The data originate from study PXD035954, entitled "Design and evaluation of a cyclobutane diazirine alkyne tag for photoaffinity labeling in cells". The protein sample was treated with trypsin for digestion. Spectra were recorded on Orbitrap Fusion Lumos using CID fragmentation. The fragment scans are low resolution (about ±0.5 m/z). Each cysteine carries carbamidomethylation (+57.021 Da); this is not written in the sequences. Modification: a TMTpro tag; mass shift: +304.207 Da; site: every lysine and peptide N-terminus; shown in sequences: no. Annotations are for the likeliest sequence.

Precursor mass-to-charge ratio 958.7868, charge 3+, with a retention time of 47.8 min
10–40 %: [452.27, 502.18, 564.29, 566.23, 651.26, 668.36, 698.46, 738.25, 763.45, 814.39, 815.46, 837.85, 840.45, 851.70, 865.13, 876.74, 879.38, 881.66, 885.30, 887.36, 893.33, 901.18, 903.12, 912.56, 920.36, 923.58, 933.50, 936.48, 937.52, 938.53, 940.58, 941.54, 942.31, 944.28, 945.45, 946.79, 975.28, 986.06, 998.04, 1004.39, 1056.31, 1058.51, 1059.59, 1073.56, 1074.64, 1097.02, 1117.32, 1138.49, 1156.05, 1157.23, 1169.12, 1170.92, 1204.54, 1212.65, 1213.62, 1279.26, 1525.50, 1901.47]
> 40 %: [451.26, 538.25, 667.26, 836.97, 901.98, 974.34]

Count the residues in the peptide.
Residue count: 18.

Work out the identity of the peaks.
451.26 is y1 +K, 538.25 is y2 +S, 667.26 is y3 +E, 814.39 is y4 +F, 974.34 is y5 +C, 1073.56 is y6 +V, 937.52 is y12^2, 1525.50 is b10, 763.45 is b10^2, 836.97 is b11^2 +F, 901.18 is b12^2 +E, 1169.12 is b16^2, 1212.65 is b17^2 +S, 668.36 is y3 13C, 815.46 is y4 13C, 975.28 is y5 13C

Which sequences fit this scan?
1) FAFTTEDYDMFEVCFESK 0.99

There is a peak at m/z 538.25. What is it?
The m/z 538.25 peak is y2, meaning the last 2 residues (SK), charge 1+.

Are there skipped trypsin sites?
No site was missed.

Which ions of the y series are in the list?
y1, y2, y3, y4, y5, y6 and y12.

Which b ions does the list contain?
b10, b11, b12, b16 and b17.